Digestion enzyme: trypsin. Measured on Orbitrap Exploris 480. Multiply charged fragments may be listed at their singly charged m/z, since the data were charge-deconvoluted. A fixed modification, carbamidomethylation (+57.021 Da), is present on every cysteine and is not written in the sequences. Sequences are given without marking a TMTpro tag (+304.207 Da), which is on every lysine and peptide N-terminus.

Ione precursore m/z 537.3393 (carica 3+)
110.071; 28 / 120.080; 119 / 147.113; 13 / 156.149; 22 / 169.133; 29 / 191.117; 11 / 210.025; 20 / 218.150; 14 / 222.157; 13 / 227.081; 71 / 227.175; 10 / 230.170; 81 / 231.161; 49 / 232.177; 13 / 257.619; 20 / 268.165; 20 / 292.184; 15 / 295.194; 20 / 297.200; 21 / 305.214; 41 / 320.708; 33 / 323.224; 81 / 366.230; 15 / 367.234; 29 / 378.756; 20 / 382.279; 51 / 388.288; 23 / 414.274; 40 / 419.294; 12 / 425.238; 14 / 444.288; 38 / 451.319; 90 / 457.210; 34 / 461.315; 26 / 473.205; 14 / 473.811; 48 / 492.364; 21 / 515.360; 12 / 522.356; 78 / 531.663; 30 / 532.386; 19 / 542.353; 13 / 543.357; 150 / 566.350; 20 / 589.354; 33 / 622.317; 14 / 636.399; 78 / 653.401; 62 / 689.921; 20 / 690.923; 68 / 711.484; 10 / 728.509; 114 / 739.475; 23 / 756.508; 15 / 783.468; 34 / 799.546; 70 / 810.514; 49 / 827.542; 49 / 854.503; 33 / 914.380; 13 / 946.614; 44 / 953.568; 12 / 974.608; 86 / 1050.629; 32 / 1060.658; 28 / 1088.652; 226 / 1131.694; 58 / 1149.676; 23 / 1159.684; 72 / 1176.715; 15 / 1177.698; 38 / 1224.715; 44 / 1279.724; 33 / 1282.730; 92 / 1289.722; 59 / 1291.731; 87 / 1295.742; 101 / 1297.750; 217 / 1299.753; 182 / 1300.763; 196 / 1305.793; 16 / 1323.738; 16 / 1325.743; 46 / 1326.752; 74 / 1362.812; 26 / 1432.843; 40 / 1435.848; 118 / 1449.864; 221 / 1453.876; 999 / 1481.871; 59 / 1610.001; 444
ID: RVPVAFNAK [0.99]
Precursor error: -0.0 ppm
Bonds covered: 8 of 8
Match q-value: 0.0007
Precursor neutral mass: 1608.996 Da
Peaks accounted for:
ion	m/z
y1	451.319
y2	522.356
y3	636.399
y4	783.468
y5	854.503
y6	953.568
y7	1050.629
b1	461.315
b1++	231.161
b4	756.508
b4++	378.756
b5	827.542
b5++	414.274
b6	974.608
b7	1088.652
b8	1159.684
b2-NH3	543.357
b3-NH3++	320.708
b4-NH3	739.475
b5-NH3	810.514
a2	532.386
a4	728.509
a5	799.546
a6	946.614
a7	1060.658
a8	1131.694
precursor-NH3+++	531.663
precursor	1610.001
internal PVA	268.165
internal VPVA	367.234
imm(F)	120.080
cleaved tag	305.214